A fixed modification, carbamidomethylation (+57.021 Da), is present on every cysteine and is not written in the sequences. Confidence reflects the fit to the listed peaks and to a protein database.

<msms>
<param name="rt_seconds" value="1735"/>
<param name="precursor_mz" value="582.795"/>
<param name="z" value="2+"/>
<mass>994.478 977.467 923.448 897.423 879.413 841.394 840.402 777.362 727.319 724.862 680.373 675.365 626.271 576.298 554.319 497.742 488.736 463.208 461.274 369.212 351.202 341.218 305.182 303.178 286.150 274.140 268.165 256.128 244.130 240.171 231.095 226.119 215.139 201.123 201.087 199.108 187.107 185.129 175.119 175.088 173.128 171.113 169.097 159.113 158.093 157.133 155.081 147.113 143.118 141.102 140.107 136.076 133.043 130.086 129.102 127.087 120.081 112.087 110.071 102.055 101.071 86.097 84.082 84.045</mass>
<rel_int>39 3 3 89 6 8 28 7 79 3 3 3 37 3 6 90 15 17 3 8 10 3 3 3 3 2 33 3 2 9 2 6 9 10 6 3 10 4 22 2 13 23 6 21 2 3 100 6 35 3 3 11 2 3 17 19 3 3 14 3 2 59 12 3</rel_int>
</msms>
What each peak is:
mz,ion
175.12,y1 +R
303.18,y2 +Q
463.21,y3 +C
626.27,y4 +Y
727.32,y5 +T
840.40,y6 +L
897.42,y7 +G
994.48,y8 +P
497.74,y8^2
171.11,b2 +VA
268.17,b3 +P
158.09,y1-NH3
286.15,y2-NH3
879.41,y7-H2O
488.74,y8-H2O^2
143.12,a2
240.17,a3
127.09,internal-PG-CO
141.10,internal-AP-CO
155.08,internal-PG
169.10,internal-AP
215.14,internal-LT
226.12,internal-APG
369.21,internal-PGLT
84.05,immonium Q-NH3
86.10,immonium L/I
101.07,immonium Q
112.09,immonium R-NH3
133.04,immonium C(cam)
136.08,immonium Y
ID: VAPGLTYCQR
Reliability: 99%
Modified residues: only the fixed ones
Elemental formula: C50H81N15O15S
Theoretical neutral mass: 1163.5757 Da
Explained intensity: 79%
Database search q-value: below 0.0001
Taxon: Myxococcus xanthus
Precursor neutral mass: 1163.575 Da
Order taken from the database: V1-A2
Apparently also in the isolation window: VTVDKDNTTVVDGVGTK/3 at m/z 583.31, with y1 147.11, b2 201.12, y3 305.18, y5 461.27, y6 576.30, y7 675.37

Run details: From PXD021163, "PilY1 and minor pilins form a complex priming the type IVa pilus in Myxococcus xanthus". The sample derives from Myxococcus xanthus DK 1622. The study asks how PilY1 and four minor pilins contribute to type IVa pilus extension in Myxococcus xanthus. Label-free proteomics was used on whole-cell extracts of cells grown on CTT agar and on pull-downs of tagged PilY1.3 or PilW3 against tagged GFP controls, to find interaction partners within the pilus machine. Experimental condition: strain: DK1622 derivative. enzyme=trypsin. Which instrument? Q Exactive.